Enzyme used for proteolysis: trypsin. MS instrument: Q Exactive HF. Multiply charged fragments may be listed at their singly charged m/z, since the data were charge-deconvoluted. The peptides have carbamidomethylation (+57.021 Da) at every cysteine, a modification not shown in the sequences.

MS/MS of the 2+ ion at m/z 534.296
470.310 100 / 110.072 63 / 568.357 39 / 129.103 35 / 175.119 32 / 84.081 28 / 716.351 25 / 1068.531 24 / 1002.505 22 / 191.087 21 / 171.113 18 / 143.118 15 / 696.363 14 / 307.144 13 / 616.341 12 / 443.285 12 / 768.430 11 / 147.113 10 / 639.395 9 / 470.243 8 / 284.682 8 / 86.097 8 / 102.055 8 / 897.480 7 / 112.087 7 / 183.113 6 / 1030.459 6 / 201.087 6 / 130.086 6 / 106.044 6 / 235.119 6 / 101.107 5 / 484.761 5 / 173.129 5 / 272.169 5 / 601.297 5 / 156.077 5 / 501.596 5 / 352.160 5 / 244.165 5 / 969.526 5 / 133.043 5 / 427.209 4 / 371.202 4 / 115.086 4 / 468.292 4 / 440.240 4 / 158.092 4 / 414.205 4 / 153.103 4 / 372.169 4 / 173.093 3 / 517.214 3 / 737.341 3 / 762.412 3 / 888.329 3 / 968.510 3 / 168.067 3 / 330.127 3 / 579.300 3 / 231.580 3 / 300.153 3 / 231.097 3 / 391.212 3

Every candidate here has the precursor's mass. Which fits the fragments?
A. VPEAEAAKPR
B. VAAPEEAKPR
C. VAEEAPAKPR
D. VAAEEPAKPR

Answer: C

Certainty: 99%
Peak annotations:
- 175.119: y1 +R
- 272.169: y2 +P
- 568.357: y5 +PAK
- 284.682: y5++
- 639.395: y6 +A
- 768.430: y7 +E
- 897.480: y8 +E
- 968.510: y9 +A
- 484.761: y9++
- 171.113: b2 +VA
- 300.153: b3 +E
- 158.092: y1-NH3
- 440.240: y8-H2O++
- 153.103: b2-H2O
- 143.118: a2
- 330.127: int AEE
- 84.081: K-NH3 immonium
- 101.107: K immonium
- 102.055: E immonium
- 112.087: R-NH3 immonium